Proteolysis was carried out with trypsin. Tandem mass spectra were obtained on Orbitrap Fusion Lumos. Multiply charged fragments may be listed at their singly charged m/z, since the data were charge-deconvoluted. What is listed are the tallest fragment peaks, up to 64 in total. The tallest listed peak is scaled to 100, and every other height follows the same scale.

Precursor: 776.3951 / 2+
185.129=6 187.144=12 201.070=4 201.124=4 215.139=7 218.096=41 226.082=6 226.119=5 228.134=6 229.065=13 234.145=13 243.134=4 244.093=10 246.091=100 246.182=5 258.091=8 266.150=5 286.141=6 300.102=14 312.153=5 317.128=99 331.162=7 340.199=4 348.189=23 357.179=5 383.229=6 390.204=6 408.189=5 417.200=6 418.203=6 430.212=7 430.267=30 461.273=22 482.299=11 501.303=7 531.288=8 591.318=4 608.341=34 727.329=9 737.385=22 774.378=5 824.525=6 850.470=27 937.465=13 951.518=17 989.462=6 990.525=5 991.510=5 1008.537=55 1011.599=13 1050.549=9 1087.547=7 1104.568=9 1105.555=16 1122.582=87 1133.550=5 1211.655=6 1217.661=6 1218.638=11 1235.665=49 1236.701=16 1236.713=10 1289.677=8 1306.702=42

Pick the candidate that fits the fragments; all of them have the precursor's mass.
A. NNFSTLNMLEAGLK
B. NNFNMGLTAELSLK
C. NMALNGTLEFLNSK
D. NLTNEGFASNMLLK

Option C, NMALNGTLEFLNSK. Per candidate, the matched b and y ions number 0 for A, 0 for B, 14 for C and 1 for D.

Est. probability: 99%
Peak annotations:
234.145	y2
348.189	y3
461.273	y4
608.341	y5
737.385	y6
850.470	y7
951.518	y8
1008.537	y9
1122.582	y10
1235.665	y11
1306.702	y12
246.091	b2
317.128	b3
430.212	b4
331.162	y3-17
591.318	y5-17
990.525	y9-18
991.510	y9-17
1104.568	y10-18
1105.555	y10-17
1217.661	y11-18
1218.638	y11-17
1289.677	y12-17
229.065	b2-17
300.102	b3-17
218.096	a2
185.129	internal AL
187.144	internal TL-28
215.139	internal TL
228.134	internal LN
243.134	internal LE
390.204	internal LEF